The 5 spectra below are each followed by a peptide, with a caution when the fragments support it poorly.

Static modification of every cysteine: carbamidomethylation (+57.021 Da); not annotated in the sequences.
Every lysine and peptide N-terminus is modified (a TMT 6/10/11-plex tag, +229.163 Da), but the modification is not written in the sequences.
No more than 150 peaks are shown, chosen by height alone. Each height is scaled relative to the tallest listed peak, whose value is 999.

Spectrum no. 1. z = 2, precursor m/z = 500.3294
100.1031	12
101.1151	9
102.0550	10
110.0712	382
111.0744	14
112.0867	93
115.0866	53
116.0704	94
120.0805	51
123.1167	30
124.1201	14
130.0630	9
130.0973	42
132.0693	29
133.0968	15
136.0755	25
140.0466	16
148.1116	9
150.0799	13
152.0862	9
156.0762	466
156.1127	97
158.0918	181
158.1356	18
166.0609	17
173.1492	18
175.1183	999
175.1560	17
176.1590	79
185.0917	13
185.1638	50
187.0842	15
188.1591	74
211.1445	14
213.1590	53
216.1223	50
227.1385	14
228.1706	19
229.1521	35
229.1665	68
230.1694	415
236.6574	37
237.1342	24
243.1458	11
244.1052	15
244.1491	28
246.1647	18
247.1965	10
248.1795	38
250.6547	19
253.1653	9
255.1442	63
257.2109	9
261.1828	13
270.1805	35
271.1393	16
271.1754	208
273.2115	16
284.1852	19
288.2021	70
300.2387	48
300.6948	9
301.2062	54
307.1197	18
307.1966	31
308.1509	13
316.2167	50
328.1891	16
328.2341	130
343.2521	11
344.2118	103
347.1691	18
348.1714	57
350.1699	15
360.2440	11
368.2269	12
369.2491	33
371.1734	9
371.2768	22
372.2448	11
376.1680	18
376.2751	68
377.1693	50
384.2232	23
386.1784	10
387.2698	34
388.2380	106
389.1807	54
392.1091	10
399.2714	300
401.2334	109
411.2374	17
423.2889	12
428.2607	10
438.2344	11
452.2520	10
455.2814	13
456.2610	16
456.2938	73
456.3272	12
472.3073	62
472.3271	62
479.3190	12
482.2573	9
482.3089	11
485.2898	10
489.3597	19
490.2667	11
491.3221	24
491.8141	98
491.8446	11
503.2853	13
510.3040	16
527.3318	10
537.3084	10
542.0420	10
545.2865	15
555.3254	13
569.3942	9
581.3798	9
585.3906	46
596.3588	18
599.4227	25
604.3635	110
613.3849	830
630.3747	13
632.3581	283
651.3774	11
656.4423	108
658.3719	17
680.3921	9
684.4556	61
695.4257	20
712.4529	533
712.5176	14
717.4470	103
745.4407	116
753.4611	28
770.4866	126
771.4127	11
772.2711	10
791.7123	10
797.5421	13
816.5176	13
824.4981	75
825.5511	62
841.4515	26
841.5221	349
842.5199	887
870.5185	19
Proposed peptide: no peptide assigned

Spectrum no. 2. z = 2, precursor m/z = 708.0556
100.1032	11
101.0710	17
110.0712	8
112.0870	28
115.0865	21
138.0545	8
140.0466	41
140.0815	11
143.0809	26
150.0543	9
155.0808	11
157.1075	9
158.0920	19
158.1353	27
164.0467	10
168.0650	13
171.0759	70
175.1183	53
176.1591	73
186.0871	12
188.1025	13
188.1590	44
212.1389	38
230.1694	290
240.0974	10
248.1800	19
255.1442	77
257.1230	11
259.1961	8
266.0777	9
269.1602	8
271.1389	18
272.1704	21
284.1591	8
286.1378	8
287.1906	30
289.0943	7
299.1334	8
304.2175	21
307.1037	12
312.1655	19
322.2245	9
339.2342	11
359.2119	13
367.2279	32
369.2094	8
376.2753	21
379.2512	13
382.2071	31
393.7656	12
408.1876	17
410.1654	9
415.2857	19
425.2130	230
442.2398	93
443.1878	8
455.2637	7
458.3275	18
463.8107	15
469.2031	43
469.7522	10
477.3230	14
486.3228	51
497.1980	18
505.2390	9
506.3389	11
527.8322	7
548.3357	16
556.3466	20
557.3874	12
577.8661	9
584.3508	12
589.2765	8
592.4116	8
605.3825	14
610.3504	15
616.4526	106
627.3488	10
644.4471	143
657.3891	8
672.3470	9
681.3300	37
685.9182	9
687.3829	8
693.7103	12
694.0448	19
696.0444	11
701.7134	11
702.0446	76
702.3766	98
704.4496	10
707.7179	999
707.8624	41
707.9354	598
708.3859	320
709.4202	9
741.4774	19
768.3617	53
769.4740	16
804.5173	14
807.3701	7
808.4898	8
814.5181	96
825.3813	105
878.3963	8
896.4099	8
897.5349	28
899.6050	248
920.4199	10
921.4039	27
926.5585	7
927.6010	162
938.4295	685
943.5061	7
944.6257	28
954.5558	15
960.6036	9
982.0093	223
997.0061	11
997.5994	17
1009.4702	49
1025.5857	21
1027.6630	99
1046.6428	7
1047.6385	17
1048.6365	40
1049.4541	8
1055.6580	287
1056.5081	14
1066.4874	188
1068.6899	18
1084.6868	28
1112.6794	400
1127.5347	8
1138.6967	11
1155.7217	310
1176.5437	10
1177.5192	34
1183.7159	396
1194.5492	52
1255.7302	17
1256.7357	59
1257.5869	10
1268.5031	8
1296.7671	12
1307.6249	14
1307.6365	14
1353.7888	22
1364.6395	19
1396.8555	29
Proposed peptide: no reliable match

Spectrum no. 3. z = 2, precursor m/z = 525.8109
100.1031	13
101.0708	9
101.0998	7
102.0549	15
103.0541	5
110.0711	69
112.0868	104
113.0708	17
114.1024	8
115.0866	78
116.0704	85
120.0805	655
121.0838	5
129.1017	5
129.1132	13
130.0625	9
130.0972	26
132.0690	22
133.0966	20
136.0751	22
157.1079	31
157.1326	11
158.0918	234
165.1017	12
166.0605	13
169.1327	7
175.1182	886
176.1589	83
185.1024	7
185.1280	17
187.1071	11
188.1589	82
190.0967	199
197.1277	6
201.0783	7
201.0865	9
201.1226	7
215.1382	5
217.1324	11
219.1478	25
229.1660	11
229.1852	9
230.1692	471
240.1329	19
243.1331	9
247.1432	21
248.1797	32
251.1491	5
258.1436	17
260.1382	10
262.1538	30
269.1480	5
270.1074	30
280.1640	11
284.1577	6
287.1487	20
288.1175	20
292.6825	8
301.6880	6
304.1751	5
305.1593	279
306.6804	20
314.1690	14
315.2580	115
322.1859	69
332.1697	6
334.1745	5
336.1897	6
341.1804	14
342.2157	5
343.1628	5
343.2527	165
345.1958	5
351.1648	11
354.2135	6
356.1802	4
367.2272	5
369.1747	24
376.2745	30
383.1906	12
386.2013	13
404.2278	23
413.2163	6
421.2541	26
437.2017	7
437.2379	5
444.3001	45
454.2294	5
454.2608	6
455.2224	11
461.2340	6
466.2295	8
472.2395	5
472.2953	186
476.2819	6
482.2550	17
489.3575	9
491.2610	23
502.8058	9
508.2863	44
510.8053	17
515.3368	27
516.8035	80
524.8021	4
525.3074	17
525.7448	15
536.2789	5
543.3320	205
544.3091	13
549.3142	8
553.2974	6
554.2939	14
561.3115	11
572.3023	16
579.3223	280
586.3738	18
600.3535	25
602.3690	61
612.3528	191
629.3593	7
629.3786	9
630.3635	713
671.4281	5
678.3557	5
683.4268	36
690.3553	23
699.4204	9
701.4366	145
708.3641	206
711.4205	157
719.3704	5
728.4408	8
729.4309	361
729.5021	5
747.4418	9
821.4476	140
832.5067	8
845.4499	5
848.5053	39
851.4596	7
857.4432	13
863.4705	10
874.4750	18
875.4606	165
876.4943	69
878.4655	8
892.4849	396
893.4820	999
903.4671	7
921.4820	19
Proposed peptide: LEASVFR
How sure: good, 90%
Fragment assignments:
ion	m/z
immonium E	102.0549
immonium R-NH3	112.0868
immonium F	120.0805
immonium F M+1	121.0838
immonium R	129.1132
y1-H2O	157.1079
y1-NH3	158.0918
y1	175.1182
int(SV)	187.1071
int(EA)	201.0865
int(VF-CO)	219.1478
intact tag	230.1692
int(ASV-H2O)	240.1329
int(VF)	247.1432
int(ASV)	258.1436
int(EAS-H2O)	270.1074
int(EAS)	288.1175
y2-H2O	304.1751
y2-NH3	305.1593
a1	315.2580
y2	322.1859
int(SVF)	334.1745
b1	343.2527
y3-NH3	404.2278
y3	421.2541
a2	444.3001
b2	472.2953
y4-NH3	491.2610
y4	508.2863
a3	515.3368
precursor-H2O²⁺	516.8035
b3	543.3320
y5-H2O	561.3115
y5	579.3223
a4	602.3690
b4-H2O	612.3528
b4	630.3635
y6-H2O	690.3553
a5	701.4366
y6	708.3641
b5-H2O	711.4205
b5	729.4309
a6	848.5053
b6	876.4943

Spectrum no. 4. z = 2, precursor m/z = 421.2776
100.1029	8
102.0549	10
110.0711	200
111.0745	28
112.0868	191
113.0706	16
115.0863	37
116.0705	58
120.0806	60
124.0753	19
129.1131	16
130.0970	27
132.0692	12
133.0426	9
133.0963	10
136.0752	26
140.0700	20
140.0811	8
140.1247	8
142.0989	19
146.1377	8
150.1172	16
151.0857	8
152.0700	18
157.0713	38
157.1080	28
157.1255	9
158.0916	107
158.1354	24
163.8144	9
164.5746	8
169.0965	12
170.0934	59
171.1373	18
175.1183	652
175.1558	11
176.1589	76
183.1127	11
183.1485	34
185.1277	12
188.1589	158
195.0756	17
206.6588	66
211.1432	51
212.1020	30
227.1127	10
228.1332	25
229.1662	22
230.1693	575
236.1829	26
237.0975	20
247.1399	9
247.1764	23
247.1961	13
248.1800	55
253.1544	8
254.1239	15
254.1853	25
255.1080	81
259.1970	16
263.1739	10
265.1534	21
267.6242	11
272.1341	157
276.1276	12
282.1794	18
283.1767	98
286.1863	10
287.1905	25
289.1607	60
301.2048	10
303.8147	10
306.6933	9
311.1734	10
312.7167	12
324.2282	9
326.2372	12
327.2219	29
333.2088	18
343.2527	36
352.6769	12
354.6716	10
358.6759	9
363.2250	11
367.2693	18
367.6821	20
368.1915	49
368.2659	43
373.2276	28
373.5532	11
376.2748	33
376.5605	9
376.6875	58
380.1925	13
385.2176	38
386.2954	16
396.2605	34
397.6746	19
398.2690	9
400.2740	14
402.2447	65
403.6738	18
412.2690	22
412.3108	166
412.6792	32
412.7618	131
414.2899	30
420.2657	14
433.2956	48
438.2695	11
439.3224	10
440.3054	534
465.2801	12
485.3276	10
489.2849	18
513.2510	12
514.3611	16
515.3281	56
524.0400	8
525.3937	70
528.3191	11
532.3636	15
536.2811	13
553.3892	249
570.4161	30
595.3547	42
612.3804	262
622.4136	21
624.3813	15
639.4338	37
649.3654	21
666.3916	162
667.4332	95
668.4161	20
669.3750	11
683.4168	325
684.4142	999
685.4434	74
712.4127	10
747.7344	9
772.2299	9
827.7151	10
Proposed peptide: no peptide assigned

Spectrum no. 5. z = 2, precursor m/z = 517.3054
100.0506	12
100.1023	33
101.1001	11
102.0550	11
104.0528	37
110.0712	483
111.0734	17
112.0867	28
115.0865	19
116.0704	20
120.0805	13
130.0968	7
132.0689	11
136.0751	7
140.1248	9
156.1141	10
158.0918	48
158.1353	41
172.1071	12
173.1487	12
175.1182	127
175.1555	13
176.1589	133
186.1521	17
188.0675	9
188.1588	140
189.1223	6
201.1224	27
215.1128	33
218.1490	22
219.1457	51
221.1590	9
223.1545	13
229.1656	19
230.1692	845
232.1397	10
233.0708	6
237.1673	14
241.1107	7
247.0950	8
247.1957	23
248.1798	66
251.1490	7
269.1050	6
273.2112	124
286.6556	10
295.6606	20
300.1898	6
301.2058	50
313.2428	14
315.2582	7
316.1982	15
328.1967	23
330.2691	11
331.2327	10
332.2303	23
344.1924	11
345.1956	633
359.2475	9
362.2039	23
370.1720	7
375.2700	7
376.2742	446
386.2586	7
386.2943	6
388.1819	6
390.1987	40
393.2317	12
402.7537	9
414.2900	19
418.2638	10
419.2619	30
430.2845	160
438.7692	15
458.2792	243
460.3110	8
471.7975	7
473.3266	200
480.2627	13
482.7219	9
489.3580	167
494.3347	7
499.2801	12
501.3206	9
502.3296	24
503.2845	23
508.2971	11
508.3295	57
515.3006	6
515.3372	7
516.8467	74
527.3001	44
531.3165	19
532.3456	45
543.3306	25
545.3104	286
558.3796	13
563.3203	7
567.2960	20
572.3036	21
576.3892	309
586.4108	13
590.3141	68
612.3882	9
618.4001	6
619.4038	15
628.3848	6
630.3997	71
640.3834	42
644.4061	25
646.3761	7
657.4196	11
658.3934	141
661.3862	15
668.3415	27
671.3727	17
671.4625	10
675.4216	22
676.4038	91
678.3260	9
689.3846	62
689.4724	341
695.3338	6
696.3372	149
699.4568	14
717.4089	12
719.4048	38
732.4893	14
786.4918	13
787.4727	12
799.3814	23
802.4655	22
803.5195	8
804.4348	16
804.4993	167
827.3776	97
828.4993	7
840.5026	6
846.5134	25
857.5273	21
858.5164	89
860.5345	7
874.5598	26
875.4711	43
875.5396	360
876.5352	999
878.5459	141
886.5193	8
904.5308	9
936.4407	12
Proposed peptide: CISVLGR
How sure: fair, 75%
Fragment assignments:
ion	m/z
immonium R-NH3	112.0867
y1-NH3	158.0918
y1	175.1182
y2-NH3	215.1128
intact tag	230.1692
y2	232.1397
y3-NH3	328.1967
a1	362.2039
b1	390.1987
b2	503.2845
precursor-H2O²⁺	508.2971
b3-H2O	572.3036
b3	590.3141
y6	644.4061
a4	661.3862
b4-H2O	671.3727
b4	689.3846
b5	802.4655

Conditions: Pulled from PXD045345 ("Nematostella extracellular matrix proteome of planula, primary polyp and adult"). The sample under study is from Nematostella vectensis. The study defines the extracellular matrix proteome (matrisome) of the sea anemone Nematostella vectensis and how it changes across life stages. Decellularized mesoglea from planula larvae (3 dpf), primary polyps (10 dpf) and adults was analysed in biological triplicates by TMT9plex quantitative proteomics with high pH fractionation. Proteins were cut into peptides with trypsin. What were the spectra measured on? Q Exactive.